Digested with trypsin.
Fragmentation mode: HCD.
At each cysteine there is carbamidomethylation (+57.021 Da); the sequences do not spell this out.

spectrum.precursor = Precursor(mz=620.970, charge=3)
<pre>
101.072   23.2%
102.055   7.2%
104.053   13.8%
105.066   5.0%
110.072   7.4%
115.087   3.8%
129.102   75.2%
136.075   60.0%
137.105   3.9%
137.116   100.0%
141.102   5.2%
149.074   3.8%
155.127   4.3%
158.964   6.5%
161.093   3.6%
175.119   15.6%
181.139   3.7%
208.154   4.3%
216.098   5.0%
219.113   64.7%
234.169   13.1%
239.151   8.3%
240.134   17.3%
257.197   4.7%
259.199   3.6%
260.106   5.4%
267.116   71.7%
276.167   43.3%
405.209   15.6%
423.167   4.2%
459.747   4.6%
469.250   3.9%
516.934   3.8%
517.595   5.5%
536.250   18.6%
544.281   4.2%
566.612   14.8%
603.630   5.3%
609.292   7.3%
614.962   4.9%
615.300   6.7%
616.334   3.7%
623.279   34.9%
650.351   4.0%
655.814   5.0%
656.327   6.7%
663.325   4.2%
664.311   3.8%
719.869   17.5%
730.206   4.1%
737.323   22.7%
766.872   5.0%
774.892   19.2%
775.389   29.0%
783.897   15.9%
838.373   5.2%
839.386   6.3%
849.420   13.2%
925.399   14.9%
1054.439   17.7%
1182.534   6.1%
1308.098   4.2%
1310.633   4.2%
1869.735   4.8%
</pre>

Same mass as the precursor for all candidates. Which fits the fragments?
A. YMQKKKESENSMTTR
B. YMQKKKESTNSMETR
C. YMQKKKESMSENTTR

Candidate B: YMQKKKESTNSMETR.

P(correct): 99%
Peaks accounted for:
175.12 y1
276.17 y2
405.21 y3
536.25 y4
623.28 y5
737.32 y6
838.37 y7
925.40 y8
1054.44 y9
1182.53 y10
1310.63 y11
655.81 y11++
719.87 y12++
783.90 y13++
849.42 y14++
566.61 y14+++
423.17 b3
663.33 b11++
774.89 y13-H2O++
775.39 y13-NH3++
459.75 b7-H2O++
267.12 a2
614.96 p-H2O+++
615.30 p-NH3+++
216.10 int(TN)
257.20 int(KK)
260.11 int(MQ)
101.07 imm(Q)
102.06 imm(E)
104.05 imm(M)
136.08 imm(Y)